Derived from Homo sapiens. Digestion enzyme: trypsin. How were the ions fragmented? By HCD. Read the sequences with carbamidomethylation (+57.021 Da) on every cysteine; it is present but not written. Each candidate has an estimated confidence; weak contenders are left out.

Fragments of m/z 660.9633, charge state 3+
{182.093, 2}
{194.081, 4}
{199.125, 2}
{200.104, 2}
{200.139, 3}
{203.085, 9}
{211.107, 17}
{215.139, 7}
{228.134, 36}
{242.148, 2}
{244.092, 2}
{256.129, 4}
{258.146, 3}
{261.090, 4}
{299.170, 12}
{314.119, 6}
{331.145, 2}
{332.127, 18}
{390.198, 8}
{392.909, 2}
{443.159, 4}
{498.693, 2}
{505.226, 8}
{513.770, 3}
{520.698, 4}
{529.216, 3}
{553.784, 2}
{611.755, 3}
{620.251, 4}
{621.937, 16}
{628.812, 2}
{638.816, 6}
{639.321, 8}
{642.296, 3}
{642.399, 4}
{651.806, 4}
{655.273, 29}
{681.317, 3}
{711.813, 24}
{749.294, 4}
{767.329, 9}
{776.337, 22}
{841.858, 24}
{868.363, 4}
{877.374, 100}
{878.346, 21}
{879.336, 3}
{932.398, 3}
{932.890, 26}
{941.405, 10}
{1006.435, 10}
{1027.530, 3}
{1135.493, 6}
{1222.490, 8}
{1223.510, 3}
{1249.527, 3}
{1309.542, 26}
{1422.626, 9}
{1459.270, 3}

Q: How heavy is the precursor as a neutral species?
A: 1979.868 Da, where the mass equals 3 times (m/z − 1.00728).

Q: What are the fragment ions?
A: y3 +NEK 390.198, y4 +D 505.226, y5 +D 620.251, y6 +E 749.294, y7 +E 878.346, y8 +K 1006.435, y10^2 +SE 611.755, y11 +S 1309.542, y11^2 655.273, y12 +I 1422.626, y12^2 711.813, y13^2 +Q[Deamidated] 776.337, y14^2 +M 841.858, y15^2 +A 877.374, y16^2 +Q 941.405, b2 +VQ 228.134, b3 +A 299.170, b12^2 681.317, y2-H2O 258.146, y13-H2O^2 767.329, y15-H2O^2 868.363, y16-H2O^2 932.398, y16-NH3^2 932.890, b2-NH3 211.107, a2 200.139, int QA 200.104, int AM 203.085, int NE 244.092, int MQ[Deamidated] 261.090, int QAM 331.145, int AMQ[Deamidated] 332.127

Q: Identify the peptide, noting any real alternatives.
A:
1) VQAMQ[Deamidated]ISSEKEEDDNEK 99%

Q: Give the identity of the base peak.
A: m/z 877.374 is identified as y15^2, representing the last 15 residues (AMQISSEKEEDDNEK), charge 2+.

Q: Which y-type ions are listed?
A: y3, y4, y5, y6, y7, y8, y10, y11, y12, y13, y14, y15 and y16.

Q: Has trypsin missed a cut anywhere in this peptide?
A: The chain stayed uncut after K10, which makes 1.

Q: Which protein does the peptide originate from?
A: Protein CDV3 homolog (CDV3, Q9UKY7), residues 100 to 116.